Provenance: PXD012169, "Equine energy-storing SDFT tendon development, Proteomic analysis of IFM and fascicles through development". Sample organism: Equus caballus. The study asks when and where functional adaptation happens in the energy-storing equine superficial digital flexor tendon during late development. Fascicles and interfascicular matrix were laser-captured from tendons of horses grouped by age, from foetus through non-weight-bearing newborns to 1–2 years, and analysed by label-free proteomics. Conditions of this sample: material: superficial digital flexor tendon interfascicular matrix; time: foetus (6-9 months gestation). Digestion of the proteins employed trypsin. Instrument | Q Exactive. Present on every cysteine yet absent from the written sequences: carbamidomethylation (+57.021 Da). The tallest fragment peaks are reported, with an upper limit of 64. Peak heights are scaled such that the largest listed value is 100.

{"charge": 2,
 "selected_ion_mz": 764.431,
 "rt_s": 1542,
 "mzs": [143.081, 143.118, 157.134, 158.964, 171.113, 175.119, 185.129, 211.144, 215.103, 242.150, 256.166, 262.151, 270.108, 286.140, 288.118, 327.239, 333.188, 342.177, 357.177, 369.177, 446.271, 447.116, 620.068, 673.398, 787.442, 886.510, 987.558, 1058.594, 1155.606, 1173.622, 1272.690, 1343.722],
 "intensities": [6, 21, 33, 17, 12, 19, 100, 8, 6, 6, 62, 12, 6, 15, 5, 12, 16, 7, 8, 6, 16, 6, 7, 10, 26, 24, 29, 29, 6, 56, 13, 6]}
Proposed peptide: LAAVDATVNQVLASR
Est. probability: 0.99
Mods: none; Theoretical neutral mass: 1526.8417 Da; Explained intensity: 91%; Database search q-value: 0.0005; Protein's organism: Equus caballus; Observed mass: 1526.847 Da; Order not fixed by the main ion series: L1-A2, Q10-V11
Peak annotations:
mz,ion
175.119,y1
262.151,y2
333.188,y3
446.271,y4
673.398,y6
787.442,y7
886.510,y8
987.558,y9
1058.594,y10
1173.622,y11
1272.690,y12
1343.722,y13
185.129,b2
256.166,b3
1155.606,y11-H2O
157.134,a2
143.081,int AA
143.118,int AV-CO
171.113,int AV
215.103,int VD
242.150,int AAV
270.108,int DAT-H2O
286.140,int AVD
288.118,int DAT
342.177,int VNQ
357.177,int AAVD